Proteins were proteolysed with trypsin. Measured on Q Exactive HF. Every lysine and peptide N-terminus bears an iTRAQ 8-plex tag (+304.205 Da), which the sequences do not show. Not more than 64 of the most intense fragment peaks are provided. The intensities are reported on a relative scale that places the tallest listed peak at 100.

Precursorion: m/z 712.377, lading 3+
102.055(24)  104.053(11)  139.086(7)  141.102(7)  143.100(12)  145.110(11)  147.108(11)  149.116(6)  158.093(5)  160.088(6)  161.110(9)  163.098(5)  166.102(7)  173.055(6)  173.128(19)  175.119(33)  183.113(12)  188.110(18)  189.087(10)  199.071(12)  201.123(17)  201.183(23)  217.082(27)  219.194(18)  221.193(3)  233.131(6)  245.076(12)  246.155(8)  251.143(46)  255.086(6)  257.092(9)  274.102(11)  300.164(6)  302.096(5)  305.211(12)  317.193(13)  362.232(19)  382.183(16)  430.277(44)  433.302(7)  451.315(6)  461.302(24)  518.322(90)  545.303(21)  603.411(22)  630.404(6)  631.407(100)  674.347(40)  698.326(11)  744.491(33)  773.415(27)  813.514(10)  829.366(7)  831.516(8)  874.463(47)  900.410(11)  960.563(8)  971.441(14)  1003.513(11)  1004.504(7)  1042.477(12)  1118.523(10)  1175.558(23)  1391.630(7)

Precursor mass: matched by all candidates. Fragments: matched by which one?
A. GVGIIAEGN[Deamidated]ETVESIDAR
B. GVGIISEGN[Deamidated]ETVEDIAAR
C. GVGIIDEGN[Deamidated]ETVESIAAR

Answer: B

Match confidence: 95%
Fragment assignments: 631.407 = b4; 518.322 = b3; 874.463 = y8; 430.277 = y4; 674.347 = y6; 744.491 = b5; 175.119 = y1; 773.415 = y7; 217.082 = SE internal; 461.302 = b2; 102.055 = immonium E; 1175.558 = y11; 603.411 = a4; 545.303 = y5; 173.128 = IS-CO internal; 362.232 = b1; 201.123 = IS internal; 317.193 = y3; 183.113 = IS-H2O internal; 305.211 = tag ion; 245.076 = N[Deamidated]E internal; 199.071 = SE-H2O internal; 274.102 = SEG internal; 1003.513 = y9; 813.514 = b6-H2O; 189.087 = SE-CO internal; 1118.523 = y10; 831.516 = b6; 960.563 = b7; 246.155 = y2; 1391.630 = y13; 433.302 = a2; 173.055 = GN[Deamidated] internal; 300.164 = y3-NH3; 302.096 = EGN[Deamidated] internal; 158.093 = y1-NH3